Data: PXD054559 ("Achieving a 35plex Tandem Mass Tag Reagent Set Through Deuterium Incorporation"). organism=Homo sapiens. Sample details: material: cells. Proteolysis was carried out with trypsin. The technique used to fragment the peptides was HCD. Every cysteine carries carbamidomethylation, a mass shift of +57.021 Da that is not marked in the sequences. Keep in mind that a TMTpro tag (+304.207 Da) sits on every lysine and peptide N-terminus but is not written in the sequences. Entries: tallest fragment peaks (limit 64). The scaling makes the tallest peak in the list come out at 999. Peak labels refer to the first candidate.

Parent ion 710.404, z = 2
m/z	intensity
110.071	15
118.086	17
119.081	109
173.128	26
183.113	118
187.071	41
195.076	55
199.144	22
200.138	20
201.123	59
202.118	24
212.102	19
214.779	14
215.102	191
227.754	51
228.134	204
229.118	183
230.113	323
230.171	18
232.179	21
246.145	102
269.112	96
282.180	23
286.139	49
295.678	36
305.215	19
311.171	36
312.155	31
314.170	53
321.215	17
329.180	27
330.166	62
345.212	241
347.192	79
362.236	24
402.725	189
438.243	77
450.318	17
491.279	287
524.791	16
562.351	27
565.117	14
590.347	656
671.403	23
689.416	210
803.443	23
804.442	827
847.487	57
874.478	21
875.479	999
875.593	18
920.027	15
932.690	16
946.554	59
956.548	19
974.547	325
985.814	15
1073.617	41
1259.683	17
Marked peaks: 118.086 (y1); 246.145 (y2); 347.192 (y3); 362.236 (b1); 491.279 (b2); 590.347 (b3); 689.416 (b4); 804.442 (b5); 875.479 (b6); 974.547 (b7); 1073.617 (b8); 228.134 (y2-18); 229.118 (y2-17); 329.180 (y3-18); 330.166 (y3-17); 671.403 (b4-18); 562.351 (a3); 847.487 (a6); 946.554 (a7); 173.128 (VT-28 internal); 183.113 (VT-18 internal); 187.071 (DA internal); 199.144 (VV internal); 201.123 (VT internal); 202.118 (TQ-28 internal); 212.102 (TQ-18 internal); 215.102 (VD internal); 230.113 (TQ internal); 286.139 (VDA internal); 314.170 (VVD internal); 305.215 (tag ion)
Proposed sequence: GEVVDAVVTQV [confident]
Modifications: only the fixed ones
Molecular formula: C56[13C]7H107N13[15N]2O21
Calculated monoisotopic mass: 1418.7941 Da
Bond coverage: 10 of 10
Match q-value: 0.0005
Protein: DNA-directed RNA polymerase II subunit RPB7 (POLR2G, P62487)
Residues: 82-92
Protein's organism: Homo sapiens
Observed mass: 1418.793 Da
Peptide ends: one end was not made by the enzyme
Order not fixed by the main ion series: none